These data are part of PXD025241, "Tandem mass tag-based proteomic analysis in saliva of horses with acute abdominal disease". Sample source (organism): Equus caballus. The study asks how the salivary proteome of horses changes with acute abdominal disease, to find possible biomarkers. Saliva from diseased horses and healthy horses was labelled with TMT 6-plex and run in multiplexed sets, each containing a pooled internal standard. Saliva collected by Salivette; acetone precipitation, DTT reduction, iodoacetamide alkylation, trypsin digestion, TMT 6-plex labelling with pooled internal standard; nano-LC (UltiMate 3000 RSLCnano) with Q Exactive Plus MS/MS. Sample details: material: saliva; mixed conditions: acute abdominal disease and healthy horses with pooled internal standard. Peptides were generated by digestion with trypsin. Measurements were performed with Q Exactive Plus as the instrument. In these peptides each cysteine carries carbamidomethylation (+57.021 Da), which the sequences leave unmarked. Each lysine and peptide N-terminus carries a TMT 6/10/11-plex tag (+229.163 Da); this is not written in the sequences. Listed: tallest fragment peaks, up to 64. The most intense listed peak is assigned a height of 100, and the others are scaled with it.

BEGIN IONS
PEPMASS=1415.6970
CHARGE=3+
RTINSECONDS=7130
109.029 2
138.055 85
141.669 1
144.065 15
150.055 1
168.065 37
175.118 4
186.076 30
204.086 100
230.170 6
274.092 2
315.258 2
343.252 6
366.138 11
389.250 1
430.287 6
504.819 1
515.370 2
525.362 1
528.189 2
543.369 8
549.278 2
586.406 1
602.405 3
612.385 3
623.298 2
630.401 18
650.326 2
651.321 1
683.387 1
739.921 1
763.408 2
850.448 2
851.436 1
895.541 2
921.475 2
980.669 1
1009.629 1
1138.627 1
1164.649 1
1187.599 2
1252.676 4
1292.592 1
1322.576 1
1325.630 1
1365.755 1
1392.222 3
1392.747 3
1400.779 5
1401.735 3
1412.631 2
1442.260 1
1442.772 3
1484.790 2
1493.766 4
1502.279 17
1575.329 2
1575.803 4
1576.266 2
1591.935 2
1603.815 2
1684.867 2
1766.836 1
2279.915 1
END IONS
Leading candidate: LSLSPPAIEDLLLSSN(HexNAc4Hex3Fuc1)ASLTCTLR
P(correct): 90%
Modifications: an N-glycan of composition HexNAc4Hex3Fuc1 on N16; Formula: C175[13C]4H303N34[15N]O79S; Calculated monoisotopic mass: 4244.0594 Da; Precursor mass error: +2.3 ppm; Intensity explained: 84%; Bonds covered: 15 of 23
Marked peaks:
ion	m/z
ox HexNAc fragment	138.055
ox HexNAc fragment	144.065
ox HexNAc-2H2O	168.065
y1	175.118
ox HexNAc-H2O	186.076
ox HexNAc	204.086
cleaved tag	230.170
a1	315.258
b1	343.252
ox HexHexNAc	366.138
y3	389.250
b2	430.287
a3	515.370
b3-H2O	525.362
ox Hex2HexNAc	528.189
b3	543.369
y4	549.278
a4	602.405
b4-H2O	612.385
internal-PPAIED	623.298
b4	630.401
y5	650.326
y6	763.408
y7	850.448
b7	895.541
y8	921.475
b10	1252.676
b11	1365.755
Y0^2	1400.779
Y1+Fuc^2	1575.329
b13	1591.935
Y3^2	1684.867